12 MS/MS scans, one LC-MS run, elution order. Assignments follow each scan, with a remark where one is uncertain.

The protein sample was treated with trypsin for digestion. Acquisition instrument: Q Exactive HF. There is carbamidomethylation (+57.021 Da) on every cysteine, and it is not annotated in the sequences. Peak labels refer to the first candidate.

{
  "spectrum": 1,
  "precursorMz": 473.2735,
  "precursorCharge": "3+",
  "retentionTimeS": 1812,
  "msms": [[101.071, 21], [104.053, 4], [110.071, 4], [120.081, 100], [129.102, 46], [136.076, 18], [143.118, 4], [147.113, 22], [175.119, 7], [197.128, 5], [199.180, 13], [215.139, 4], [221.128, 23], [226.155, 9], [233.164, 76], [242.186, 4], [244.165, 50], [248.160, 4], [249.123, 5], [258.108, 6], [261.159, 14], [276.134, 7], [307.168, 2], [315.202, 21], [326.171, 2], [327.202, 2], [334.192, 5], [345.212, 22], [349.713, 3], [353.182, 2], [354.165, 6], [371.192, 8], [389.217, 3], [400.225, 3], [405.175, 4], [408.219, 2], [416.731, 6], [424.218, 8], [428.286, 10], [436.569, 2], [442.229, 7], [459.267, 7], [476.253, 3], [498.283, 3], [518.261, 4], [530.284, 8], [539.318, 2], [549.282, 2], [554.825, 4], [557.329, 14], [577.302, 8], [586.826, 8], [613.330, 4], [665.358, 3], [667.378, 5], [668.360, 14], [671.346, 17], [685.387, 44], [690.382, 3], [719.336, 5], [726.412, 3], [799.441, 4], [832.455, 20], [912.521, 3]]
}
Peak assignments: 101.071 -> imm. Q, 104.053 -> imm. M, 129.102 -> y1-H2O, 147.113 -> y1, 242.186 -> b2, 248.160 -> y2, 307.168 -> b5^2+, 327.202 -> y3-H2O, 345.212 -> y3, 476.253 -> y4, 577.302 -> y5, 613.330 -> b5, 690.382 -> y6, 726.412 -> b6
Proposed peptide: LKQQDLLTMPTK via the M+2 peak - good
Share of listed intensity explained: 20% | Measured neutral mass: 1416.799 Da (M+2 peak)

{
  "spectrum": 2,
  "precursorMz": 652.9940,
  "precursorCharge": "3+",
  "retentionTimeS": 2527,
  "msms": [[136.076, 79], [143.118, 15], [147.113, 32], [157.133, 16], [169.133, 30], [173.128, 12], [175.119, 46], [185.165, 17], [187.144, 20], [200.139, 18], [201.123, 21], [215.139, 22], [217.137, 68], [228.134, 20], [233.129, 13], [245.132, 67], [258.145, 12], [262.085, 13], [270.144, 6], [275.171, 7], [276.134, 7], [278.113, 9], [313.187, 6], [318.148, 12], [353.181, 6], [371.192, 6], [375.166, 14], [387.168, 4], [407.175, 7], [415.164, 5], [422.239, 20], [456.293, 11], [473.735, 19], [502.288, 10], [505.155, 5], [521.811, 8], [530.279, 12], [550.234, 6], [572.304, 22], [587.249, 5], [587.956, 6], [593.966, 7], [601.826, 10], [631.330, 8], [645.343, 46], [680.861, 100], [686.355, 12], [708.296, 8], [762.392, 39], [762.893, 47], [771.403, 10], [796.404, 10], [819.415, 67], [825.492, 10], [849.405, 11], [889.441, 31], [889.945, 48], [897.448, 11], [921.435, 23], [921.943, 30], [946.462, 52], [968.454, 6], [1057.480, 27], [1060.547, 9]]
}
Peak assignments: 136.076 -> imm. Y, 143.118 -> a2, 175.119 -> y1, 318.148 -> b3, 415.164 -> b4-NH3, 456.293 -> y4, 521.811 -> y9^2+, 601.826 -> y10^2+, 645.343 -> y11^2+, 680.861 -> y12^2+, 762.392 -> y13^2+, 762.893 -> y13^2+ 13C, 819.415 -> y14^2+, 889.441 -> y16-CH4SO^2+, 889.945 -> y16-CH4SO^2+ 13C, 921.435 -> y16^2+, 921.943 -> y16^2+ 13C
Proposed peptide: IGM[+15.9949]NYASCSPFRVPIAR via the M+2 peak - firm
Share of listed intensity explained: 46% | Measured neutral mass: 1955.960 Da (M+2 peak)

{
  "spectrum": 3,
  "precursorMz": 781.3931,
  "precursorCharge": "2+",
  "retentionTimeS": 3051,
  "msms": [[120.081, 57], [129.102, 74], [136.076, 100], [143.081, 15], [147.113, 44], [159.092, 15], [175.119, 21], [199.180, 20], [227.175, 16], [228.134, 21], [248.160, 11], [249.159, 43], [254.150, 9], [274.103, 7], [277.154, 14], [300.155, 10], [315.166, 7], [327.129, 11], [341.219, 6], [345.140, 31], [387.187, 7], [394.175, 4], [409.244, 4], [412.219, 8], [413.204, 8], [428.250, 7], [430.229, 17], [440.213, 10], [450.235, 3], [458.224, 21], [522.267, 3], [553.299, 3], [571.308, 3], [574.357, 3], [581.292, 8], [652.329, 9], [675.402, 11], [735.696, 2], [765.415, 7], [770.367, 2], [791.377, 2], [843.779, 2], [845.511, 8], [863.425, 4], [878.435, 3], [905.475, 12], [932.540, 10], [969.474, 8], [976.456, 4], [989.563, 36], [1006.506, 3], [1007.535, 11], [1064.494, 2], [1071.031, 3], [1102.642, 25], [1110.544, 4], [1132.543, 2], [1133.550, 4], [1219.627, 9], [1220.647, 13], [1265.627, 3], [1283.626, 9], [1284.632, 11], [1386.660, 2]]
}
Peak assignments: 129.102 -> y1-H2O, 136.076 -> imm. Y, 147.113 -> y1, 228.134 -> internal-GGL, 249.159 -> a2, 277.154 -> b2, 315.166 -> internal-SGGL, 409.244 -> y3, 581.292 -> y5, 652.329 -> y6, 765.415 -> y7, 905.475 -> y9-CH4SO, 969.474 -> y9, 1219.627 -> y13-CH4SO, 1265.627 -> y13-H2O, 1283.626 -> y13, 1284.632 -> y13 13C
Proposed peptide: IYSGGLGM[+15.9949]LAGDYVK via the M+2 peak - firm
Share of listed intensity explained: 44% | Measured neutral mass: 1560.772 Da (M+2 peak)

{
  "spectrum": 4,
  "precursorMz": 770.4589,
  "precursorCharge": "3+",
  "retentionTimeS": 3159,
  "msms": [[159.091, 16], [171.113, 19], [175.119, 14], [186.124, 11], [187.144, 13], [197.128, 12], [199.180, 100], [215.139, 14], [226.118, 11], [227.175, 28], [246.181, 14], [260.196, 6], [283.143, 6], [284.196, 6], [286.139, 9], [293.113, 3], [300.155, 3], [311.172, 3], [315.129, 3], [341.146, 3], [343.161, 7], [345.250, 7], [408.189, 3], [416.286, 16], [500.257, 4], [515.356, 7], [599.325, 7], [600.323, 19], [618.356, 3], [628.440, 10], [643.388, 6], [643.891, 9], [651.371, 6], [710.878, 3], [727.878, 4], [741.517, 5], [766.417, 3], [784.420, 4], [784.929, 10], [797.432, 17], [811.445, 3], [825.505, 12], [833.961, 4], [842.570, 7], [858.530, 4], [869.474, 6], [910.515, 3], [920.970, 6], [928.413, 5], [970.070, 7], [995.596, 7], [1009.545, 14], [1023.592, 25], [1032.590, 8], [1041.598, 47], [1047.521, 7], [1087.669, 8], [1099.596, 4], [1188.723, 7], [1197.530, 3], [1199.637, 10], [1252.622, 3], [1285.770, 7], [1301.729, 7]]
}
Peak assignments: 171.113 -> internal-IG, 187.144 -> internal-TI-CO, 197.128 -> internal-VP, 199.180 -> a2, 215.139 -> internal-TI, 227.175 -> b2, 246.181 -> y2, 284.196 -> b3, 300.155 -> internal-TPT, 343.161 -> internal-PTGS, 345.250 -> y3, 416.286 -> y4, 515.356 -> y5, 628.440 -> y6, 643.388 -> y13^2+, 643.891 -> y13^2+ 13C, 741.517 -> y7, 784.420 -> b16^2+, 784.929 -> b16^2+ 13C, 842.570 -> y8, 995.596 -> a10, 1023.592 -> b10, 1032.590 -> y21-H2O^2+, 1041.598 -> y21^2+, 1087.669 -> y11, 1188.723 -> y12, 1285.770 -> y13
Proposed peptide: LIGSAQRVPTPTGSTTILVAVVK via the M+1 peak - firm
Share of listed intensity explained: 62% | Measured neutral mass: 2308.355 Da (M+1 peak)

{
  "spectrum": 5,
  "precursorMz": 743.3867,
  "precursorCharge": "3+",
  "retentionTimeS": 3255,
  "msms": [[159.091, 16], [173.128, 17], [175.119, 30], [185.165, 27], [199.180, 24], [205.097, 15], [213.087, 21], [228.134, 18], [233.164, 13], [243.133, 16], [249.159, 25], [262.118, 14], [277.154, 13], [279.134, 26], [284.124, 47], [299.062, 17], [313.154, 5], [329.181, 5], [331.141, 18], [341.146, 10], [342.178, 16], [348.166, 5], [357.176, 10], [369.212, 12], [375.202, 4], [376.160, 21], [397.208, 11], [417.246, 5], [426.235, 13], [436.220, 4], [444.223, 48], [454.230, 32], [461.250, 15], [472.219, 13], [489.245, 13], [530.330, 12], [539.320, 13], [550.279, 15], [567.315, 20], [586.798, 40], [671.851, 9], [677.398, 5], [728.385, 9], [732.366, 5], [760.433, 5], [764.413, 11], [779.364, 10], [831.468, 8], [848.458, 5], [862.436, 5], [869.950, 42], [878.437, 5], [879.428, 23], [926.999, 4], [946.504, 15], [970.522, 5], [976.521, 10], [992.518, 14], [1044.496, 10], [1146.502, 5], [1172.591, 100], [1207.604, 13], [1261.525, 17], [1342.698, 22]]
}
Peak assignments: 205.097 -> b2, 262.118 -> b3, 348.166 -> a4, 376.160 -> b4, 461.250 -> a5, 472.219 -> b5-NH3, 489.245 -> b5, 728.385 -> y13^2+, 831.468 -> y7, 869.950 -> y16^2+
Proposed peptide: FGGNLPDAVGIPEEQLREASK via the M+1 peak - good
Share of listed intensity explained: 15% | Measured neutral mass: 2227.138 Da (M+1 peak)

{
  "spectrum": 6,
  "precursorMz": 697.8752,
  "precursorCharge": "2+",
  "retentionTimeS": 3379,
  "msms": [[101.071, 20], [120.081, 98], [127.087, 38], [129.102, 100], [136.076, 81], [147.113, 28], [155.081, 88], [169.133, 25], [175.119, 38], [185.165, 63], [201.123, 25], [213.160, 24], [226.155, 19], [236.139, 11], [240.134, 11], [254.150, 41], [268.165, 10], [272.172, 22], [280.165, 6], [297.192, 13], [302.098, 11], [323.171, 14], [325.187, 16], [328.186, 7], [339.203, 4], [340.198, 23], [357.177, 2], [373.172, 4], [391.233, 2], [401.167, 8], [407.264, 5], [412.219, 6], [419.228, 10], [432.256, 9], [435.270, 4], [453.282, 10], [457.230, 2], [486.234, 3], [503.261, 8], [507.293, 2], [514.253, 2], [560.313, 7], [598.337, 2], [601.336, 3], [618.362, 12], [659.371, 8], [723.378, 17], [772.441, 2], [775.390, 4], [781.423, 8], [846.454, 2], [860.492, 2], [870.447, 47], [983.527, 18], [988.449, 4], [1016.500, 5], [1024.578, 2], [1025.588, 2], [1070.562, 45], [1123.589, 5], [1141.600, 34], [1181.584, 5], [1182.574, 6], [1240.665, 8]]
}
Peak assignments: 120.081 -> imm. F, 136.076 -> imm. Y, 185.165 -> a2, 213.160 -> b2, 302.098 -> internal-DEG, 328.186 -> b3, 340.198 -> internal-PNK, 401.167 -> internal-VDEG, 407.264 -> y3, 453.282 -> internal-PNKL, 457.230 -> b4, 503.261 -> internal-YPNK, 514.253 -> b5, 601.336 -> y5-NH3, 618.362 -> y5, 781.423 -> y6, 1181.584 -> y10
Proposed peptide: LVDEGVYPNKLF via the M+1 peak - fair
Measured neutral mass: 1393.736 Da (M+1 peak)

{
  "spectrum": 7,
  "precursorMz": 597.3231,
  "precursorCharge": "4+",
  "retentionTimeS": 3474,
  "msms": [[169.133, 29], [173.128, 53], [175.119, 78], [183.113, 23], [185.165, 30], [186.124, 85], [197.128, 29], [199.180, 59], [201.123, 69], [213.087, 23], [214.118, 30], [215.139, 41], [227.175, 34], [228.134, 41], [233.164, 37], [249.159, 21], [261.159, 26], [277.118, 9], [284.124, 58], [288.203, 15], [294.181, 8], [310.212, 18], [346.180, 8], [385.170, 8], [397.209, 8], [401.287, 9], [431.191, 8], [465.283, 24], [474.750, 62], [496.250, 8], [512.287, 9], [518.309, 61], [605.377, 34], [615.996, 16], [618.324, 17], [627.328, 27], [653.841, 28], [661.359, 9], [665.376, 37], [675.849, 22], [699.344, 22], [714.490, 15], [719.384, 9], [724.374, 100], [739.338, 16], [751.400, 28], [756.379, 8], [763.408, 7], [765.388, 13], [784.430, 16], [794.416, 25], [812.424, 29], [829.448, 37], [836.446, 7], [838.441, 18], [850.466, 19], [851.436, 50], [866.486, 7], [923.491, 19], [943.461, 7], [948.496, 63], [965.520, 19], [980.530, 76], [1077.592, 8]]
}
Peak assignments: 175.119 -> y1, 284.124 -> internal-PDA, 385.170 -> internal-TPDA, 397.209 -> internal-PDAL, 431.191 -> internal-PGEF, 474.750 -> y8^2+, 496.250 -> b4-H2O, 512.287 -> b14^3+, 518.309 -> y4, 618.324 -> b11-H2O^2+, 627.328 -> b11^2+, 653.841 -> b12-H2O^2+, 665.376 -> y5, 699.344 -> b6, 719.384 -> b13^2+, 784.430 -> a7, 794.416 -> y6, 812.424 -> b7, 851.436 -> y7, 923.491 -> b8-NH3, 948.496 -> y8
Proposed peptide: REDLANLKTPDALPGEFPFVR via the M+1 peak - good
Share of listed intensity explained: 35% | Measured neutral mass: 2385.263 Da (M+1 peak)

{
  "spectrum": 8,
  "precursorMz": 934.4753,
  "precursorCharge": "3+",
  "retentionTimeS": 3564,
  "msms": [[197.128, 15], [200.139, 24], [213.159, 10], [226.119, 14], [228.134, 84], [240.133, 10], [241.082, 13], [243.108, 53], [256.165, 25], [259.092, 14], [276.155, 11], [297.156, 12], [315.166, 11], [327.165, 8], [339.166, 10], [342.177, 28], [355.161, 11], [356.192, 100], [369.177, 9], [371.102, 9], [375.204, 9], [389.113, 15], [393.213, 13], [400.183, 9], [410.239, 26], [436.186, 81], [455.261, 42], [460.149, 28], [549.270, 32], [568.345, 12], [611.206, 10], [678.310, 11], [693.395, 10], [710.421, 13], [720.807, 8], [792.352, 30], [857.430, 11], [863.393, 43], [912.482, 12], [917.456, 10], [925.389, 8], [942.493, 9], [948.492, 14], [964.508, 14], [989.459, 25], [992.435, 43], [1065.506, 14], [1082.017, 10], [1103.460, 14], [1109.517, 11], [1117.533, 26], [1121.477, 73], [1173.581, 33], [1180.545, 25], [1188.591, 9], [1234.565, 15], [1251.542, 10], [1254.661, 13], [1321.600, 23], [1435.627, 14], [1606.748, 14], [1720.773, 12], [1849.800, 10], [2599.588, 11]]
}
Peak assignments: 200.139 -> a2, 213.159 -> internal-VL, 228.134 -> b2, 241.082 -> internal-EE-H2O, 243.108 -> internal-NQ, 256.165 -> internal-LAA, 259.092 -> internal-EE, 276.155 -> y2, 297.156 -> internal-INS-H2O, 315.166 -> internal-INS, 339.166 -> b3-NH3, 342.177 -> internal-NQV, 356.192 -> b3, 400.183 -> internal-N[+0.9840]GIN, 436.186 -> y3, 455.261 -> b4, 549.270 -> y4, 568.345 -> b5, 678.310 -> y5, 693.395 -> b7-NH3, 710.421 -> b7, 792.352 -> y6, 863.393 -> y7, 989.459 -> y17^2+, 992.435 -> y8, 1103.460 -> y9-H2O, 1121.477 -> y9, 1173.581 -> y21^2+, 1234.565 -> y10, 1321.600 -> y11, 1435.627 -> y12, 1720.773 -> y15, 1849.800 -> y16
Proposed peptide: INQVLAALKEN[+0.9840]GINSIEEANEICEK via the M+1 peak - good
Share of listed intensity explained: 70% | Measured neutral mass: 2800.404 Da (M+1 peak)

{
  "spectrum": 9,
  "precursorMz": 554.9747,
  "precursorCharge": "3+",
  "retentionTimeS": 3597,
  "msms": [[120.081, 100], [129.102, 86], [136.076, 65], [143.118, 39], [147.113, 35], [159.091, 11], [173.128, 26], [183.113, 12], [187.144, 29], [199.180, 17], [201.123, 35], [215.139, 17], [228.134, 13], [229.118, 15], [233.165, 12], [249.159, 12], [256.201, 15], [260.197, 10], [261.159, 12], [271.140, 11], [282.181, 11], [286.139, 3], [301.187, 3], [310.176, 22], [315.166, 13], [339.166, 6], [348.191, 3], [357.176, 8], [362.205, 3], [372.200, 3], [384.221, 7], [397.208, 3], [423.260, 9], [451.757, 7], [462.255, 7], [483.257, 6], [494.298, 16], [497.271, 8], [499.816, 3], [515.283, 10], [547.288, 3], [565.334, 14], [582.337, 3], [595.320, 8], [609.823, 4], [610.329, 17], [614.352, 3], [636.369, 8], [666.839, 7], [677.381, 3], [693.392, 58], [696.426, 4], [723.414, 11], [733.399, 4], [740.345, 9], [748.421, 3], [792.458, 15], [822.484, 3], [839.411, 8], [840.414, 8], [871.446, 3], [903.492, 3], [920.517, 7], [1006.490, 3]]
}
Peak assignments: 129.102 -> y1-H2O, 136.076 -> imm. Y, 147.113 -> y1, 462.255 -> y4, 582.337 -> a6, 610.329 -> b6, 723.414 -> b7, 740.345 -> y6, 822.484 -> b8, 839.411 -> y7, 840.414 -> y7 13C
Proposed peptide: DRGLPALVVYDDLSK via the M+2 peak - fair
Measured neutral mass: 1661.902 Da (M+2 peak)

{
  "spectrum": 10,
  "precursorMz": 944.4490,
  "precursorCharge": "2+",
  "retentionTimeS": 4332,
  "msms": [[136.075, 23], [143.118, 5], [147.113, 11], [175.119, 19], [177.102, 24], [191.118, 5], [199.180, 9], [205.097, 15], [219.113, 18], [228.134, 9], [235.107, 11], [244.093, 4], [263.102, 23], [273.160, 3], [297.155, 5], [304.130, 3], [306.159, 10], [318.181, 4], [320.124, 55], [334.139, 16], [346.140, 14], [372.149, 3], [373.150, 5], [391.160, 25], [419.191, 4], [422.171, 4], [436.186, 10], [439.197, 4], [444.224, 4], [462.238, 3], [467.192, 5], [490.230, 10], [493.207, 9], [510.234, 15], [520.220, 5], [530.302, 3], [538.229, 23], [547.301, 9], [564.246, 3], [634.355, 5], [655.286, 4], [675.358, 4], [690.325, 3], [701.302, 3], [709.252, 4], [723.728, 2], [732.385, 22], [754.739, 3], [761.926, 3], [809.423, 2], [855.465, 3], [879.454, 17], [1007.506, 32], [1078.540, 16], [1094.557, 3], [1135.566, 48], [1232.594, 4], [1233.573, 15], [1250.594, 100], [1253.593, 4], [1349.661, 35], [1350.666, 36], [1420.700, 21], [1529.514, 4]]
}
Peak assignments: 175.119 -> y1, 177.102 -> a2, 191.118 -> internal-FA-CO, 205.097 -> b2, 219.113 -> internal-FA, 235.107 -> internal-FD-CO, 244.093 -> internal-N[+0.9840]GA, 263.102 -> internal-FD, 306.159 -> y2, 318.181 -> internal-FAV, 320.124 -> b3, 334.139 -> internal-DFA, 439.197 -> a4, 467.192 -> b4, 510.234 -> a5, 520.220 -> b5-H2O, 538.229 -> b5, 547.301 -> y4, 675.358 -> y5, 732.385 -> y6, 879.454 -> y7, 1007.506 -> y9, 1078.540 -> y10, 1135.566 -> y11, 1233.573 -> y12-NH3, 1250.594 -> y12, 1349.661 -> y13, 1350.666 -> y13 13C, 1420.700 -> y14
Proposed peptide: GFDFAVN[+0.9840]GAGAFGQQIMR via the M+1 peak - good
Share of listed intensity explained: 74% | Measured neutral mass: 1886.883 Da (M+1 peak)

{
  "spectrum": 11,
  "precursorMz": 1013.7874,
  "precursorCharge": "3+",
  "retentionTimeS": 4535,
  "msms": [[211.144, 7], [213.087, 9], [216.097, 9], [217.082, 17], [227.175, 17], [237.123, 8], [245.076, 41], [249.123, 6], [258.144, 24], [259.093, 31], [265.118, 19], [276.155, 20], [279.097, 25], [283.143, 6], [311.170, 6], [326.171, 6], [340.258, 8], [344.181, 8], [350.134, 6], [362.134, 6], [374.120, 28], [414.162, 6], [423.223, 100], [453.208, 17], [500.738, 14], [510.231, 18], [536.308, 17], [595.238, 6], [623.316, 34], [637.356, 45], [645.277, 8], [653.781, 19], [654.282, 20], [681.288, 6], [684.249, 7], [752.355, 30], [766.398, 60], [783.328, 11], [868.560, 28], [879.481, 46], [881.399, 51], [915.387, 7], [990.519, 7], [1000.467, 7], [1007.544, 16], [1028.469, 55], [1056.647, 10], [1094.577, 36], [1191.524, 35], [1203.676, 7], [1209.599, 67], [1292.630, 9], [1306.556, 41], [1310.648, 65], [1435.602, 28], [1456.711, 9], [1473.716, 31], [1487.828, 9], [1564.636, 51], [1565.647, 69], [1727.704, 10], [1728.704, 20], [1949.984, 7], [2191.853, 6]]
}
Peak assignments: 216.097 -> internal-SQ, 217.082 -> internal-TD, 237.123 -> internal-YT-CO, 245.076 -> internal-DE, 258.144 -> y2-H2O, 259.093 -> internal-EE, 265.118 -> internal-YT, 276.155 -> y2, 279.097 -> internal-YD, 326.171 -> internal-IET-H2O, 344.181 -> internal-IET, 374.120 -> internal-DEE, 423.223 -> y3, 453.208 -> b4, 510.231 -> b5, 536.308 -> y4, 623.316 -> b6, 637.356 -> y5, 653.781 -> b11^2+, 654.282 -> b11^2+ 13C, 752.355 -> b7, 766.398 -> y6, 879.481 -> y7, 881.399 -> b8, 990.519 -> y8-NH3, 1000.467 -> a9, 1007.544 -> y8, 1028.469 -> b9, 1094.577 -> y9, 1191.524 -> b10, 1209.599 -> y10, 1292.630 -> y11-H2O, 1306.556 -> b11, 1310.648 -> y11, 1435.602 -> b12, 1473.716 -> y12, 1564.636 -> b13, 1565.647 -> b13 13C, 1727.704 -> b14, 1728.704 -> b14 13C
Proposed peptide: LSDHGLEEFYDEEYTDSQIETIFEK via the M+2 peak - tentative; or LSDHGIEEFYDEEYTDSQIETIFEK via the M+2 peak - tentative
Measured neutral mass: 3038.340 Da (M+2 peak)

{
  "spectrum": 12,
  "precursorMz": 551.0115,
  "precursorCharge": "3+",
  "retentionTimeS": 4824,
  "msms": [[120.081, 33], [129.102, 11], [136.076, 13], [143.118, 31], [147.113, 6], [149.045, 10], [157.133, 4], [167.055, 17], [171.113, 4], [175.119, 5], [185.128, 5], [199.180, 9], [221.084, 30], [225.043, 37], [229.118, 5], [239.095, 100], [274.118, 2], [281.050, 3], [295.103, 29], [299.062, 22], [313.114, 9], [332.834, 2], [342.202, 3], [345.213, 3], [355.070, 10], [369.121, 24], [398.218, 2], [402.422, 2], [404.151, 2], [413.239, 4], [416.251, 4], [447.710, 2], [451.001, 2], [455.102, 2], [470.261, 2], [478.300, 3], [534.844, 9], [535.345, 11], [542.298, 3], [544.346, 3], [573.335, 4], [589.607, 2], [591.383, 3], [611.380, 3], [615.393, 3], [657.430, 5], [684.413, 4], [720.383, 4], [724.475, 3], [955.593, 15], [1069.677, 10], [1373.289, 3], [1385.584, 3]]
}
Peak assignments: 129.102 -> y1-H2O, 143.118 -> a2, 147.113 -> y1, 171.113 -> b2, 345.213 -> y3, 416.251 -> y4, 470.261 -> b5, 478.300 -> y10^2+, 534.844 -> y11^2+, 535.345 -> y11^2+ 13C, 544.346 -> y5, 591.383 -> y12^2+, 657.430 -> y6, 684.413 -> y14^2+, 955.593 -> y10
Proposed peptide: GIIDAILGGAILKAPTK - fair
Measured neutral mass: 1650.013 Da